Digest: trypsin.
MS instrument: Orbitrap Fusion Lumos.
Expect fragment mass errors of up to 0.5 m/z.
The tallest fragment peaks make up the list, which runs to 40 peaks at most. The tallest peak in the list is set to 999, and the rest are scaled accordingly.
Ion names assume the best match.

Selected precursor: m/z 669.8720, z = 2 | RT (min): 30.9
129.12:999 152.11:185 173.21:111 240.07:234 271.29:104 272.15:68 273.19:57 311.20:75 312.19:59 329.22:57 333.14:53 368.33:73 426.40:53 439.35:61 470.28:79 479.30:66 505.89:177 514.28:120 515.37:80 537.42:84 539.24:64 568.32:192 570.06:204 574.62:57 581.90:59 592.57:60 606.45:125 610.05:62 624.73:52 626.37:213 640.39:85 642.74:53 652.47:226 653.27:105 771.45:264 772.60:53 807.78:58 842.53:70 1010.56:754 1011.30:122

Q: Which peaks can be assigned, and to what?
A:
y3: 333.14
y8: 771.45
y9: 842.53
y11: 1010.56
y11²⁺: 505.89
y12²⁺: 570.06
b3: 329.22
b4: 426.40
b6: 568.32
y1-H2O: 129.12
y5-H2O: 514.28
b3-H2O: 311.20
b5-H2O: 479.30
a2: 173.21
y8 iso1: 772.60

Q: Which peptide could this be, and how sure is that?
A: AEKPAAPAAKAEGK
Reliability: 99%

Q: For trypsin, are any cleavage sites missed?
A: Missed cleavage count: 1; located after K10.

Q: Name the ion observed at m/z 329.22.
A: m/z 329.22, ion b3, the first 3 residues (AEK), charge 1+.

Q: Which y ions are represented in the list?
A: y3, y8, y9, y11 and y12.

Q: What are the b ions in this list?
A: b3, b4 and b6.